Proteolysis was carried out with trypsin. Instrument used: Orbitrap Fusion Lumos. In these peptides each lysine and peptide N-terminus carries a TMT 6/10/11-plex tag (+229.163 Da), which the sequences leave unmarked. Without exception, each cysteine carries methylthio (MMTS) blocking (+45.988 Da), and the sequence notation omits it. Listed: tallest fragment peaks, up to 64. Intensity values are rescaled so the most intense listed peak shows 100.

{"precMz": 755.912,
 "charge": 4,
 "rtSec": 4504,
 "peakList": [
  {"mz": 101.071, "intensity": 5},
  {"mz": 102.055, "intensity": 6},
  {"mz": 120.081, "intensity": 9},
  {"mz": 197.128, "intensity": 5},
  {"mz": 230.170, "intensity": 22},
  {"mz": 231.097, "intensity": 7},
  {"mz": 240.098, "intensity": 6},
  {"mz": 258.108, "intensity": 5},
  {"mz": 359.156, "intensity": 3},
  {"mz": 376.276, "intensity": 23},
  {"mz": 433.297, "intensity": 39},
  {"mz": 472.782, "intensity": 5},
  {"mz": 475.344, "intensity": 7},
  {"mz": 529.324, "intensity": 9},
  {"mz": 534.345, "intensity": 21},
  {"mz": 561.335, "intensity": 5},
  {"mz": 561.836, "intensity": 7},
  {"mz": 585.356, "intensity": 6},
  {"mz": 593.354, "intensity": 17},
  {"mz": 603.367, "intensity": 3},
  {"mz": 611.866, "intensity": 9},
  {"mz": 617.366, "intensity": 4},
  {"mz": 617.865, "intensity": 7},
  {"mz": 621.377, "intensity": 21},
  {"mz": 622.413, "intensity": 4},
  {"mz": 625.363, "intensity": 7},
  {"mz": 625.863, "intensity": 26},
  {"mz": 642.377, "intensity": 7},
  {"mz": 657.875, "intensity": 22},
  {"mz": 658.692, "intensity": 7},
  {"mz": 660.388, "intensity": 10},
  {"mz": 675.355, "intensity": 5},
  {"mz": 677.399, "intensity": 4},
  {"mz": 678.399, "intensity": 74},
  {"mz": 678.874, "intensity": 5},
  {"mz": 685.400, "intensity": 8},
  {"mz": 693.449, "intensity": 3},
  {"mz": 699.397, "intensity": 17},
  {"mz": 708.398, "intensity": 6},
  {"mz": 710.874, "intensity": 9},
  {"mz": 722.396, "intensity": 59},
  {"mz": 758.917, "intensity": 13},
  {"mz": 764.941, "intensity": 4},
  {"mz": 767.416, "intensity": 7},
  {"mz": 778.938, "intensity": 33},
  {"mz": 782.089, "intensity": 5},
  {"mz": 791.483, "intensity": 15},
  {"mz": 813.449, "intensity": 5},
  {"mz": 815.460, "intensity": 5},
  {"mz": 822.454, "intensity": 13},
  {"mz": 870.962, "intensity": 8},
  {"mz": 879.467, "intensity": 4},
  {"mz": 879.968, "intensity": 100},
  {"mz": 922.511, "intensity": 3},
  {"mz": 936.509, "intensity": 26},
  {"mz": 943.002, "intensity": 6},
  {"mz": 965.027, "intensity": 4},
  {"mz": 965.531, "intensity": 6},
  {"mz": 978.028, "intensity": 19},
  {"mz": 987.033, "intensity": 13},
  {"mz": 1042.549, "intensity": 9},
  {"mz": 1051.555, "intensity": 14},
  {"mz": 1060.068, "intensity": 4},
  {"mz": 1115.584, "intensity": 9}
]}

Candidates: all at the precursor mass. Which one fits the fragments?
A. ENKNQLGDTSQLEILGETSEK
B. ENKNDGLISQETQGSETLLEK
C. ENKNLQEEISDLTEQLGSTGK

ENKNLQEEISDLTEQLGSTGK, choice C. In terms of matched b and y ions, the counts are 5 for A, 3 for B and 18 for C.

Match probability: 0.99
Assignments: 879.968 b11^2, 678.399 y5, 722.396 b8^2, 433.297 y2, 778.938 b9^2, 936.509 b12^2, 376.276 y1, 657.875 b7^2, 230.170 tag ion, 621.377 y4, 534.345 y3, 978.028 b13-H2O^2, 593.354 b6^2, 791.483 y6, 1051.555 b14^2, 987.033 b13^2, 822.454 b10^2, 660.388 y5-H2O, 529.324 b5^2, 1115.584 b15^2, 1042.549 b14-H2O^2, 870.962 b11-H2O^2, 231.097 internal TE, 240.098 internal QE-H2O, 102.055 imm(E), 472.782 b4^2, 101.071 imm(Q), 258.108 internal QE, 813.449 b10-H2O^2, 359.156 internal TEQ, 603.367 y4-H2O